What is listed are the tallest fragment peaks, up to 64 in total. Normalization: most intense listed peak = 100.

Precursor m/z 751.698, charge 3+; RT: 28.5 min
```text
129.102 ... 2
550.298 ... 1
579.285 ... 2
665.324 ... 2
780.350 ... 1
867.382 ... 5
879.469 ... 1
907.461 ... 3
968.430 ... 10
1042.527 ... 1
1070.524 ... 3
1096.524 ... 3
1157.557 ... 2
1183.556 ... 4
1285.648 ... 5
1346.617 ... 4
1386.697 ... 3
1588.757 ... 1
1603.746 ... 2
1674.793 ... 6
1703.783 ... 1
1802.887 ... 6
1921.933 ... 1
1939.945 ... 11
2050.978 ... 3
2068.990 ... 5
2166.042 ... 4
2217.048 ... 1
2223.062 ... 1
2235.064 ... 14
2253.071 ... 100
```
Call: SPEHKATGVYSKTSDDEVFR
Probability correct: 0.99
Other possibilities: none in contention
Modifications: none | Chemical formula: C97H149N27O35 | Protein: Carboxypeptidase D (CPD, E1BLR9) | Position in protein: 269-288
Fragment ions:
- y4, 550.298
- y5, 665.324
- y6, 780.350
- y7, 867.382
- y8, 968.430
- y9, 1096.524
- y10, 1183.556
- y11, 1346.617
- y14, 1603.746
- y15, 1674.793
- y16, 1802.887
- y17, 1939.945
- y18, 2068.990
- y19, 2166.042
- b5, 579.285
- b9, 907.461
- b10, 1070.524
- b11, 1157.557
- b12, 1285.648
- b13, 1386.697
- b15, 1588.757
- b16, 1703.783
- y17-18, 1921.933
- y18-18, 2050.978
- a9, 879.469
- a10, 1042.527
- precursor, 2253.071

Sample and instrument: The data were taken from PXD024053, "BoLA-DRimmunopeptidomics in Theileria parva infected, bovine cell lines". The origin of the sample is Bos taurus. The peptides under study were measured in the absence of a protease digestion step.